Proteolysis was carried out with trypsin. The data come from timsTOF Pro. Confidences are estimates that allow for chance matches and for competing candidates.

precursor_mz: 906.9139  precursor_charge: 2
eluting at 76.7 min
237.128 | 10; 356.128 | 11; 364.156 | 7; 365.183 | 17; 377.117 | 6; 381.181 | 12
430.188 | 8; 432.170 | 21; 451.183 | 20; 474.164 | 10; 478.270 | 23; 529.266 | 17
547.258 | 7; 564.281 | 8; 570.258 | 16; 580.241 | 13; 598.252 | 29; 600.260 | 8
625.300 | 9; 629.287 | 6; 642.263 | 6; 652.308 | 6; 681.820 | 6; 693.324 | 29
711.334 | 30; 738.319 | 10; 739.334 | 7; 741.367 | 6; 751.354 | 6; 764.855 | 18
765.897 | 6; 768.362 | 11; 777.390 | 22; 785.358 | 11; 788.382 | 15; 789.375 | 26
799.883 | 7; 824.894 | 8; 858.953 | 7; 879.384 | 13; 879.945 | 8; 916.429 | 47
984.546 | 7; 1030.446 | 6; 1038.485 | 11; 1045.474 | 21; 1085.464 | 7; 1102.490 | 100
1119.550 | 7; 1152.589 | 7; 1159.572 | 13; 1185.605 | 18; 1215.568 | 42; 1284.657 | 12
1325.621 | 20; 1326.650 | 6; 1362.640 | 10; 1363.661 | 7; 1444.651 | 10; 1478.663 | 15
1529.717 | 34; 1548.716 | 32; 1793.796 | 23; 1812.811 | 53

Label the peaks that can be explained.
- 365.183: y3 +SMK
- 478.270: y4 +I
- 625.300: y5 +M(+15.99)
- 788.382: y6 +Y
- 916.429: y7 +Q
- 1045.474: y8 +E
- 1102.490: y9 +G
- 1215.568: y10 +L
- 1362.640: y11 +F
- 681.820: y11^2
- 739.334: y12^2 +D
- 1548.716: y13 +A
- 451.183: b4
- 598.252: b5 +F
- 711.334: b6 +L
- 768.362: b7 +G
- 1085.464: y9-NH3
- 580.241: b5-H2O
- 693.324: b6-H2O
- 879.384: b8-H2O
- 237.128: a2
- 570.258: a5
- 1812.811: precursor

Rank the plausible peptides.
TYADFLGEQYM(+15.99)ISMK
Reliability: good, 85%
Also possible: TYADFLGEQYMISM(+15.99)K [speculative, 10%]
These differ only in where the modification sits.